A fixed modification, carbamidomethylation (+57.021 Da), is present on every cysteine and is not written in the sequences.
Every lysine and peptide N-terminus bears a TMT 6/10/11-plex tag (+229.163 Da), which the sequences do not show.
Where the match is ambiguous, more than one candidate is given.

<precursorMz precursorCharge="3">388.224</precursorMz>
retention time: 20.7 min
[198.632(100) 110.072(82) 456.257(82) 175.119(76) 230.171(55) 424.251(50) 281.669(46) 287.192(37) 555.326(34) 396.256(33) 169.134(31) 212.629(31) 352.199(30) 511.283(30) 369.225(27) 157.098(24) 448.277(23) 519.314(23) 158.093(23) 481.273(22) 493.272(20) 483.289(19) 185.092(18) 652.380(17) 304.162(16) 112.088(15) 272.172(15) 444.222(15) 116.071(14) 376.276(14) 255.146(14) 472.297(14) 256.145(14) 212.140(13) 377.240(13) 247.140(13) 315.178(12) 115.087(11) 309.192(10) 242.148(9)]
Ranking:
#1 GHSPVSPPR | 99%
PTMs: only the fixed ones | Calculated mass: 1161.6457 Da | Share of listed intensity explained: 66% | Cleavages seen: 8 of 8 | From protein: PGC-1 and ERR-induced regulator in muscle protein 1 (Perm1, Q149B8) | Location: 648-656 | Observed mass: 1161.650 Da | Order not shown by the fragments: none
Peak labels: {"110.072": "Imm-H", "112.088": "Imm-R-NH3", "157.098": "int SP-CO", "158.093": "y1-NH3", "175.119": "y1", "185.092": "int SP", "212.629": "b2(2+)", "230.171": "tag ion", "247.140": "b3-H2O(2+)", "255.146": "y2-NH3", "256.145": "b3(2+)", "272.172": "y2", "287.192": "b1", "352.199": "y3-NH3", "369.225": "y3", "396.256": "a2", "424.251": "b2", "456.257": "y4", "483.289": "a3", "493.272": "b3-H2O", "511.283": "b3", "555.326": "y5", "652.380": "y6"}

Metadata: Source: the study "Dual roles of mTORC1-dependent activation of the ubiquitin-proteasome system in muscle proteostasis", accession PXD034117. In terms of species, the sample is from Mus musculus. Gastrocnemius or tibialis anterior lysed in SDC, trypsin digested, TMT 10-plex labeled, high-pH fractionated into 12 fractions; nanoLC (EASY-nLC 1000, C18, 90 min gradient) on Q Exactive HF, HCD. Experimental condition: material: skeletal muscle. Digestion: trypsin. Instrument: Q Exactive HF.